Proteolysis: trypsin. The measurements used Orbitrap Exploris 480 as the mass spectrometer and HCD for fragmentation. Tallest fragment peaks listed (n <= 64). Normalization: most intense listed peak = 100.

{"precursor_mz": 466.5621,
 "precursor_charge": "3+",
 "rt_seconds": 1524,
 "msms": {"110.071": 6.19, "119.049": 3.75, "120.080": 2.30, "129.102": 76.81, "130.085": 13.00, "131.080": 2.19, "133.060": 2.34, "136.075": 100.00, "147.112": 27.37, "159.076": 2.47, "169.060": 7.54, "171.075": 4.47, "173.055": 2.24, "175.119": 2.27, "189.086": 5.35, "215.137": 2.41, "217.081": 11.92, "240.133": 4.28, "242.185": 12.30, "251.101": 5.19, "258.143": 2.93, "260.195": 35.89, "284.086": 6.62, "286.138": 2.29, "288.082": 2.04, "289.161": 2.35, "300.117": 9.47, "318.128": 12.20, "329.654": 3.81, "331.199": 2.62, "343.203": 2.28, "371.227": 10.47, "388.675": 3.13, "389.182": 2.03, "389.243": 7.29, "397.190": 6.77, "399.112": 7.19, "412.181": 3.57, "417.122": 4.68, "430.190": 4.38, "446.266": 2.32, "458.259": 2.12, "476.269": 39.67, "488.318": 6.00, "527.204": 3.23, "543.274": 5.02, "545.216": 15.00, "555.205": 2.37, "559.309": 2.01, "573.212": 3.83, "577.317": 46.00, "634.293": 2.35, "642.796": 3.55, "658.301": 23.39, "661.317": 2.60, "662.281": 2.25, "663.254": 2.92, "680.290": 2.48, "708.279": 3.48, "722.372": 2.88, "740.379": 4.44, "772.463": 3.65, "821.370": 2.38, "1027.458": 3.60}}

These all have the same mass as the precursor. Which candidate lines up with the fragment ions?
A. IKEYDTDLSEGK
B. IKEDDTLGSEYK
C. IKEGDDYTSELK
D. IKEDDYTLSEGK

(C)
b and y ions with a match: 5 for A, 5 for B, 14 for C and 5 for D.

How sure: secure, 99%
Fragment matches:
129.102 → y1-H2O
130.085 → y1-NH3
136.075 → immonium Y
147.112 → y1
171.075 → TS-H2O internal
173.055 → GD internal
189.086 → TS internal
217.081 → SE internal
240.133 → KE-H2O internal
242.185 → b2
258.143 → KE internal
260.195 → y2
288.082 → GDD internal
289.161 → y5 2+
300.117 → TSE-H2O internal
318.128 → TSE internal
329.654 → b6 2+
371.227 → b3
417.122 → EGDD internal
430.190 → KEGD internal
458.259 → y4-H2O
476.269 → y4
543.274 → b5
559.309 → y5-H2O
577.317 → y5
642.796 → y11 2+
658.301 → b6
722.372 → y6-H2O
740.379 → y6
821.370 → b7
1027.458 → y9